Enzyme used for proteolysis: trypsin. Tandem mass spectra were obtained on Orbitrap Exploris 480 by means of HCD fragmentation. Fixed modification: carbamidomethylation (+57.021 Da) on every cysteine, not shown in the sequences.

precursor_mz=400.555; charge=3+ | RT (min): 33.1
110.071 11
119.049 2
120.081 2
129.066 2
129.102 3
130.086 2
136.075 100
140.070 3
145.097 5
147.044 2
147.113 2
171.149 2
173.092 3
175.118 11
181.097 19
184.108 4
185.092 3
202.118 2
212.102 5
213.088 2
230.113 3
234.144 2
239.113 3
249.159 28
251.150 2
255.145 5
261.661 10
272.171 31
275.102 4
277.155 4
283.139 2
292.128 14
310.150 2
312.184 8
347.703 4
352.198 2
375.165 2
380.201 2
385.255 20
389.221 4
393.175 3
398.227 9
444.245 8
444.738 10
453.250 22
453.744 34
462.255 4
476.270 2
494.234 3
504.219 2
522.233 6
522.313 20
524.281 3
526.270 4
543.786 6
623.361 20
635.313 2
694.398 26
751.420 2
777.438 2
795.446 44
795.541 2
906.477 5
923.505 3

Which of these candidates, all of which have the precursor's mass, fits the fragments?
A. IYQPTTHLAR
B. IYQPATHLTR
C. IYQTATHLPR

Selected: C, IYQTATHLPR. Number of matched b and y ions: 7 for A, 7 for B and 15 for C.

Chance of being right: 0.99
What each peak is:
110.071: immonium H
136.075: immonium Y
145.097: int TA-CO
173.092: int TA
175.118: y1
202.118: int QT-CO
212.102: int QT-H2O
230.113: int QT
239.113: int TH
249.159: a2
251.150: int HL
255.145: y2-NH3
261.661: y4++
272.171: y2
277.155: b2
292.128: int YQ
310.150: int ATH
312.184: y5++
347.703: y6++
352.198: int THL
375.165: int YQT-H2O
385.255: y3
389.221: y7-H2O++
393.175: int YQT
398.227: y7++
453.250: y8-H2O++
453.744: y8-NH3++
462.255: y8++
522.313: y4
543.786: y9++
623.361: y5
694.398: y6
777.438: y7-H2O
795.446: y7
906.477: y8-NH3
923.505: y8